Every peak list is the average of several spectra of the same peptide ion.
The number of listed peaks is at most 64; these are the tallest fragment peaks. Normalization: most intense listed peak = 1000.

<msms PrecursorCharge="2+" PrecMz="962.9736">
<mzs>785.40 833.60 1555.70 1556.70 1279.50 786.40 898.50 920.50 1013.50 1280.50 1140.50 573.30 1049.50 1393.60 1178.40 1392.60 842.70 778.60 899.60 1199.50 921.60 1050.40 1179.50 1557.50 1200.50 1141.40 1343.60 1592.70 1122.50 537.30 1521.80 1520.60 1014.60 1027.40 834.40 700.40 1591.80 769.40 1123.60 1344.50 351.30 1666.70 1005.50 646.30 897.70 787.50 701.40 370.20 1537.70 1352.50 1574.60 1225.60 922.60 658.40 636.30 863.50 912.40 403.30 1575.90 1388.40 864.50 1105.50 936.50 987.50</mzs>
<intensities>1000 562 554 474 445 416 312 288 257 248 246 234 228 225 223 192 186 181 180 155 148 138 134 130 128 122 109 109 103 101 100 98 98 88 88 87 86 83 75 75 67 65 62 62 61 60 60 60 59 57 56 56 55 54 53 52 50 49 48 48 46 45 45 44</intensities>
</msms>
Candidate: IQQPDGSWDLPDGLIDR, probability 0.99
Modified residues: none
Chemical formula: C84H129N23O29
Matched intensity: 61%
Protein's organism: Escherichia coli
Assigned peaks:
* 403.30 = y3
* 573.30 = y5
* 785.40 = y7
* 898.50 = y8
* 1013.50 = y9
* 1199.50 = y10
* 1343.60 = y12
* 1555.70 = y14
* 778.60 = y14^2
* 842.70 = y15^2
* 370.20 = b3
* 912.40 = b8
* 1027.40 = b9
* 1140.50 = b10
* 1352.50 = b12
* 1537.70 = y14-H2O
* 769.40 = y14-H2O^2
* 1666.70 = y15-NH3
* 833.60 = y15-H2O^2
* 1122.50 = b10-H2O
* 1392.60 = b13-NH3
* 786.40 = y7 isotope
* 899.60 = y8 isotope
* 1014.60 = y9 isotope
* 1141.40 = b10 isotope
* 1200.50 = y10 isotope
* 1344.50 = y12 isotope
* 1556.70 = y14 isotope

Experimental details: The sample under study is from Escherichia coli. The experiment used CID for fragmentation. The fragment scans are low resolution (about ±0.5 m/z).